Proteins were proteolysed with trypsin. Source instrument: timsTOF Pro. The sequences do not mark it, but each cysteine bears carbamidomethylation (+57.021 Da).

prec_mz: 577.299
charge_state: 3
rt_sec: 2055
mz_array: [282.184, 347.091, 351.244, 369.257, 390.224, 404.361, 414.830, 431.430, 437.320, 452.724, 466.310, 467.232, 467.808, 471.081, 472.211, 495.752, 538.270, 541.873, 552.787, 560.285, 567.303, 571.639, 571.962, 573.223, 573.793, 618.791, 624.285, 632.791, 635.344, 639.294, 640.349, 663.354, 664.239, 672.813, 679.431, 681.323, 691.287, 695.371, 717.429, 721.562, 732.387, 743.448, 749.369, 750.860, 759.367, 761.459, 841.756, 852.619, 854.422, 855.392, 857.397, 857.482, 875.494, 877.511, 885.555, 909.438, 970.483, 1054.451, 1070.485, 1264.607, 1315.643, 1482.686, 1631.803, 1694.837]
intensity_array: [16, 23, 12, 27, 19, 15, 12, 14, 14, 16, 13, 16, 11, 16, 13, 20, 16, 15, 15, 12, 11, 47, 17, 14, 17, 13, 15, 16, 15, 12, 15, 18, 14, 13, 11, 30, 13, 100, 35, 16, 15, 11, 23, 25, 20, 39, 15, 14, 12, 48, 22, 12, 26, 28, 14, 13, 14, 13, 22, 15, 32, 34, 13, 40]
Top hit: VIRPPPTNCGALGYSK (99%)
Elemental formula: C76H124N22O22S
Monoisotopic mass: 1728.8981 Da
Share of listed intensity explained: 38%
Bond coverage: 9 of 15
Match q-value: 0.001
Protein: Putative keratin-associated protein (A0A8K1W198)
Neutral mass: 1728.875 Da
Termini: one end was not made by the enzyme
Order taken from the database: V1-I2, G10-A11, L12-K16
Fragment assignments:
282.18  b5++
351.24  b3-H2O
369.26  b3
466.31  b4
538.27  b10-NH3++
567.30  y5
573.79  b11-NH3++
624.29  y12-NH3++
632.79  y12++
672.81  y13-NH3++
681.32  y13++
695.37  y7
743.45  b7-H2O
750.86  y14-NH3++
759.37  y14++
761.46  b7
855.39  y8
857.48  b8-H2O
875.49  b8
1070.49  y10